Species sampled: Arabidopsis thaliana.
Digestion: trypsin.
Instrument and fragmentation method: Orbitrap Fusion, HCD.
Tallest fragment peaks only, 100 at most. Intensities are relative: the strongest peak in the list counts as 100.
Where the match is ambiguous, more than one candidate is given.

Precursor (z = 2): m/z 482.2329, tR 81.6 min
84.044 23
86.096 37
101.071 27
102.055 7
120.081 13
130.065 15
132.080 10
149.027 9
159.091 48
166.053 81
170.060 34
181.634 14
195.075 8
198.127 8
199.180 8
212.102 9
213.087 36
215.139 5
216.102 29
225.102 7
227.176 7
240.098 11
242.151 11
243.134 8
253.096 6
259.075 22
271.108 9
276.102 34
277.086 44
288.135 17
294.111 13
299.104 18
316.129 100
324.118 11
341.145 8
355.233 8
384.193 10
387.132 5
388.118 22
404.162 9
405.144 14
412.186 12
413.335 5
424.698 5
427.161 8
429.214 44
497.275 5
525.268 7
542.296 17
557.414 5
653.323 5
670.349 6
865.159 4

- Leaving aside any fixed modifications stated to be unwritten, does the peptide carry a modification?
  Yes. Present: oxidation on M7.

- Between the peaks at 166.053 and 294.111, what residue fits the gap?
  Peak-to-peak difference 128.058; matches glutamine (Q), residue mass 128.059.

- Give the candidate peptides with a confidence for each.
  #1 WELLQQM(+15.99) | secure

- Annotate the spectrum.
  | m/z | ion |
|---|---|
| 316.13 | b2 |
| 166.05 | y1 |
| 159.09 | imm(W) |
| 429.21 | b3 |
| 277.09 | y2-NH3 |
| 86.10 | imm(L/I) |
| 276.10 | y2-H2O |
| 101.07 | imm(Q) |
| 84.04 | imm(E-H2O) |
| 288.14 | a2 |
| 542.30 | b4 |
| 405.14 | y3-NH3 |
| 294.11 | y2 |
| 242.15 | LQ internal |
| 404.16 | y3-H2O |
| 199.18 | LL-CO internal |
| 243.13 | EL internal |
| 355.23 | LLQ internal |
| 102.06 | imm(E) |
| 227.18 | LL internal |
| 670.35 | b5 |
| 215.14 | EL-CO internal |
| 653.32 | b5-NH3 |

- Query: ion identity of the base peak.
  m/z 316.129 is labelled b2, which refers to the first 2 residues (WE), charge 1+.

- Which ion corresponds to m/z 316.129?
  m/z 316.129 is b2: the first 2 residues (WE), charge 1+.